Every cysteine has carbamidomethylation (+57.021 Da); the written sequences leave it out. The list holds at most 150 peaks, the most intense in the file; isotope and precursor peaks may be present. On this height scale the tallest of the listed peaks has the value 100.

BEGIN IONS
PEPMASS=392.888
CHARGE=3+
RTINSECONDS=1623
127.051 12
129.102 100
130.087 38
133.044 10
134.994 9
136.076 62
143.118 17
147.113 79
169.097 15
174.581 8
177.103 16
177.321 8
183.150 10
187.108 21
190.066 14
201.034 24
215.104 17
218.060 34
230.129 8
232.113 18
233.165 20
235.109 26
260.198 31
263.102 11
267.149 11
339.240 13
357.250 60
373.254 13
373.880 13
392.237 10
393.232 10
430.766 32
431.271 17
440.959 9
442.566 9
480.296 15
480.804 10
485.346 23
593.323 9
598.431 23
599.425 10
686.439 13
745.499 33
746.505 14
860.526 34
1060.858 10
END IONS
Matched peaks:
147.113 y1 +K
260.198 y2 +L
357.250 y3 +P
485.346 y4 +K
598.431 y5 +I
745.499 y6 +F
373.254 y6^2+
860.526 y7 +D
430.766 y7^2+
373.880 y9^3+ +CV
218.060 b2 +GC
129.102 y1-H2O
130.087 y1-NH3
339.240 y3-H2O
190.066 a2
187.108 int. VD-CO
215.104 int. VD
235.109 int. DF-CO
263.102 int. DF
133.044 imm. C(cam)
431.271 y7^2+ M+1
746.505 y6 M+1
Interpretation: GCVDFIKPLK
Assignment confidence: confident, 99%
PTMs: only the fixed ones; Elemental formula: C54H89N13O14S; Theoretical neutral mass: 1175.6373 Da; Share of listed intensity explained: 66%; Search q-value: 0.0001; Measured neutral mass: 1175.642 Da

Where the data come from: Experimental condition: organism: Plasmodium falciparum; strain: NF54; extract: streptavidin pull-down of biotinylated proteins; method: nanoLC-MS/MS Orbitrap Exploris 480 DDA positive mode. Proteolysis was carried out with trypsin. MS2 fragmentation method: HCD.